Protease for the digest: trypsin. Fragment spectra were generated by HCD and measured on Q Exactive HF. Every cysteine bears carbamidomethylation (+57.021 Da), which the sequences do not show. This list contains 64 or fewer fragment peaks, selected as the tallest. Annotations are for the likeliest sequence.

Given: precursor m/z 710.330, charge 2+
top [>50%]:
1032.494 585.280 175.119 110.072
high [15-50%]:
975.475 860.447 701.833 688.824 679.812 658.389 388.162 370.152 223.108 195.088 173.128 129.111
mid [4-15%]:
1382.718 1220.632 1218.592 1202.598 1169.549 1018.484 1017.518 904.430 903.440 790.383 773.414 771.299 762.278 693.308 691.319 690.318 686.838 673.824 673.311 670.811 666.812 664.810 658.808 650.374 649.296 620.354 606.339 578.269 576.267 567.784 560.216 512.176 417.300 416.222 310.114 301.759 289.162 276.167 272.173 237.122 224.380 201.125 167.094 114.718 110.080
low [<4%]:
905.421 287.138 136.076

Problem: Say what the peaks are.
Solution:
  110.072 Imm-H
  136.076 Imm-Y
  167.094 int. HG-CO
  175.119 y1
  195.088 int. HG
  223.108 a2
  287.138 y2-NH3
  310.114 int. HGD
  370.152 b3-H2O
  388.162 b3
  560.216 b5
  585.280 y10 2+
  658.389 y5
  666.812 y11 2+
  762.278 b7
  773.414 y6
  860.447 y7
  975.475 y8
  1032.494 y9
  1169.549 y10

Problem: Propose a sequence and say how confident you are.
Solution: SYHGDSDLQLER (prob. 0.99)

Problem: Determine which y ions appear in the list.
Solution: y1, y5, y6, y7, y8, y9, y10 and y11.

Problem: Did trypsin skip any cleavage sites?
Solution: No, none.